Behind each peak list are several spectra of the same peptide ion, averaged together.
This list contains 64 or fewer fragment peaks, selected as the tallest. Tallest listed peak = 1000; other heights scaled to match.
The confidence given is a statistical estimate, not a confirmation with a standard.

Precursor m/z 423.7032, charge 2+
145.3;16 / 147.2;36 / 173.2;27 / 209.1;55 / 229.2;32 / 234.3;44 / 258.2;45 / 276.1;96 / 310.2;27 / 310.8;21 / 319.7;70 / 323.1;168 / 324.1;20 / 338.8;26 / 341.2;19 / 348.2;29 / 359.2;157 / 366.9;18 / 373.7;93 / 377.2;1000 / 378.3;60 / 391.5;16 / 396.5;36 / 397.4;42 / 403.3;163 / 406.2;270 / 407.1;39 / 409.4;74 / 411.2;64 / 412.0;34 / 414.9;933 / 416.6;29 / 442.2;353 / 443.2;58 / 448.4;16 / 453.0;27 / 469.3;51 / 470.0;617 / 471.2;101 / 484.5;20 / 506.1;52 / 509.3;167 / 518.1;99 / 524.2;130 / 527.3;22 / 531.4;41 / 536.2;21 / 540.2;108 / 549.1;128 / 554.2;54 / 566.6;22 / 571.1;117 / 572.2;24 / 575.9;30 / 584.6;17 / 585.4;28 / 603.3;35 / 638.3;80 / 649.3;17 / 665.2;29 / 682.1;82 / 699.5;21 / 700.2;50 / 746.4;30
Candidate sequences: {"Q[Gln->pyro-Glu]PNFTEK": "98%"}
PTMs: cyclisation to pyroglutamate on Q1
Calculated monoisotopic mass: 845.3919 Da
Source protein: Pyruvate dehydrogenase E1 component (aceE, P0AFG8)
Residues: 467-473
Species: Escherichia coli
Stretches of unproven order: Q1-P2
Marked peaks: y1+ at 147.2 | y2+ at 276.1 | y3+ at 377.2 | y4+ at 524.2 | y5+ at 638.3 | b2+ at 209.1 | b3+ at 323.1 | b4+ at 470.0 | b5+ at 571.1 | b6+ at 700.2 | y2-H2O+ at 258.2 | b5-NH3+ at 554.2 | a4+ at 442.2 | y3-H2O+ or y6-H2O++ at 359.2 | p-H2O++ at 414.9 | y3+ 13C at 378.3 | b5+ 13C at 572.2

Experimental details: The analysed material came from Escherichia coli. Frag. method: CID. The fragment scans are low resolution (about ±0.5 m/z).